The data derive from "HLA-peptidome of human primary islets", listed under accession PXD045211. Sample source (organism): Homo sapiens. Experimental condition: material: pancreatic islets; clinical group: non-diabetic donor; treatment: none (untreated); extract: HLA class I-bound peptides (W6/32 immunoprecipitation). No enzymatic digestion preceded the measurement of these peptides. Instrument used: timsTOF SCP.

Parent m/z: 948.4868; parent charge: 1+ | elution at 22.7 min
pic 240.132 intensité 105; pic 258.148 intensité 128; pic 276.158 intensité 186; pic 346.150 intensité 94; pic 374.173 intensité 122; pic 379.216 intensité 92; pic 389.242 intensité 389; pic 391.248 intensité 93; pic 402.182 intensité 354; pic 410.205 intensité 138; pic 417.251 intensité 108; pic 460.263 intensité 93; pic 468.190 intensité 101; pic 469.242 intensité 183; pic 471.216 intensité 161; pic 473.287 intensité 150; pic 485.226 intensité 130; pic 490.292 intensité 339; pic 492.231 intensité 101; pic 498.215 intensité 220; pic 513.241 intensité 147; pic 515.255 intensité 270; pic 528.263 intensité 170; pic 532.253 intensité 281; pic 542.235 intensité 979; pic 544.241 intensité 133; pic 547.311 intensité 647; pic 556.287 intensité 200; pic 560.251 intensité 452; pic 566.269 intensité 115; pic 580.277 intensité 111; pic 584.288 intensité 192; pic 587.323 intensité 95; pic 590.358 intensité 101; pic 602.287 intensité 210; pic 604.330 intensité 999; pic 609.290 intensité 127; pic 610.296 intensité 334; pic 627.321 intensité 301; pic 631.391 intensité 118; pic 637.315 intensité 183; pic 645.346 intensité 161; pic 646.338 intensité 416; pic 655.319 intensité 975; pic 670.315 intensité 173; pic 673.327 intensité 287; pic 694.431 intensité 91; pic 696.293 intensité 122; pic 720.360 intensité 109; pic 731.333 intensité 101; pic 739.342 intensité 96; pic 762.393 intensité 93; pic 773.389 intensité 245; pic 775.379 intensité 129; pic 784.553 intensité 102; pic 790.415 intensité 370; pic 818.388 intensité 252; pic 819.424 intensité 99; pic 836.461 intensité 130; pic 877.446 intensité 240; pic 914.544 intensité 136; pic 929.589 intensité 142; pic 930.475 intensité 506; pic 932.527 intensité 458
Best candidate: ASWGGTIEK
Probability: 99%
Mods: none | Chemical formula: C42H65N11O14 | Calculated mass: 947.4712 Da | Mass error: +8.7 ppm | Share of listed intensity explained: 51% | Backbone bonds with an ion: 7 of 8 | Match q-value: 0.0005 | Observed mass: 947.480 Da | Order not fixed by the main ion series: E8-K9
Fragment assignments: 276.158 y2, 389.242 y3, 490.292 y4, 547.311 y5, 604.330 y6, 790.415 y7, 877.446 y8, 402.182 b4, 560.251 b6, 673.327 b7, 258.148 y2-H2O, 773.389 y7-NH3, 542.235 b6-H2O, 655.319 b7-H2O, 532.253 a6, 645.346 a7, 930.475 precursor-H2O